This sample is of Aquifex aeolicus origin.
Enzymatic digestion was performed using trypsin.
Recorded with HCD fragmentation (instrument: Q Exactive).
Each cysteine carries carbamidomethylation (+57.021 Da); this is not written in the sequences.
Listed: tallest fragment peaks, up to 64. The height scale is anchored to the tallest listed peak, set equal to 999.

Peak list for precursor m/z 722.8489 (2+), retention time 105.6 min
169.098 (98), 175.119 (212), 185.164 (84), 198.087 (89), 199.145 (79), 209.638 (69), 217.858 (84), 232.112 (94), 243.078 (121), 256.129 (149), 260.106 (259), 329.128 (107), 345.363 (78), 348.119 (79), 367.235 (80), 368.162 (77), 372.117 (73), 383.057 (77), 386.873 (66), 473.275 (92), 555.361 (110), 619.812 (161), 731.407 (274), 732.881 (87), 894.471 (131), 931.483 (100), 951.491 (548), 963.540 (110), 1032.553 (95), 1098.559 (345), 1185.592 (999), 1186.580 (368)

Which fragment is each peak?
{"y1": 175.119, "y6": 731.407, "y7": 894.471, "y8": 951.491, "y9": 1098.559, "y10": 1185.592, "b2": 260.106, "b3-H2O": 329.128, "a2": 232.112, "internal-FGY": 368.162}

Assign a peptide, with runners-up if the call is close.
VCSFGYENLSIR
Probability correct: 99%

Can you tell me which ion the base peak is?
What appears at m/z 1185.592 is y10, namely the last 10 residues (SFGYENLSIR), charge 1+.

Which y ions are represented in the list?
y1, y6, y7, y8, y9 and y10.

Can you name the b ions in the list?
b2.

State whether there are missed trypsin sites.
No missed sites.